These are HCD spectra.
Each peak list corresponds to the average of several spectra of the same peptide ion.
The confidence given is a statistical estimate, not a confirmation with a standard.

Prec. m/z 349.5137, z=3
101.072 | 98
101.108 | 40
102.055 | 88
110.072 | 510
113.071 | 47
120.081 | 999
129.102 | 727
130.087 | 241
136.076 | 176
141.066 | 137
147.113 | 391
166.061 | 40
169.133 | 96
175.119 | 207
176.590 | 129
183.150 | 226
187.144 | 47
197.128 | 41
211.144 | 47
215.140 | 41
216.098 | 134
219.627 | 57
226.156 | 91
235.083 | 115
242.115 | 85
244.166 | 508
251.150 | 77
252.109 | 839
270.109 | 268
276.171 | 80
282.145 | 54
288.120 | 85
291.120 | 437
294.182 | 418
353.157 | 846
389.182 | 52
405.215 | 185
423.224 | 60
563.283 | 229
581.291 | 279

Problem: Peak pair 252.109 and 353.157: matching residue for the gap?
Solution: The residue mass of threonine (T) is 101.048, which matches the gap of 101.048.

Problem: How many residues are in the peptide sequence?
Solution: Residue count: 9.

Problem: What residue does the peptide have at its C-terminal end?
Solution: The residue is lysine (K).

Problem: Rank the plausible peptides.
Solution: HNTLGTEFK [0.99]

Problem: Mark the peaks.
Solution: immonium K at 101.108 | immonium E at 102.055 | immonium H at 110.072 | immonium F at 120.081 | y1-H2O at 129.102 | y1-NH3 at 130.087 | y1 at 147.113 | int TL-CO at 187.144 | int TL-H2O at 197.128 | int TL at 215.140 | int NT at 216.098 | b2-NH3 at 235.083 | b2 at 252.109 | int GTE-H2O at 270.109 | y2-H2O at 276.171 | y5-H2O++ at 282.145 | int GTE at 288.120 | y2 at 294.182 | b3 at 353.157 | y3-H2O at 405.215 | y3 at 423.224 | y5-H2O at 563.283 | y5 at 581.291

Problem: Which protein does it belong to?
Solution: UTP--glucose-1-phosphate uridylyltransferase (galU, P0AEP3), residues 283 to 291.

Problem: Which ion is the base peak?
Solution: m/z 120.081, ion immonium F, the immonium ion of phenylalanine.

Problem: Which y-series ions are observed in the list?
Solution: y1, y2, y3 and y5.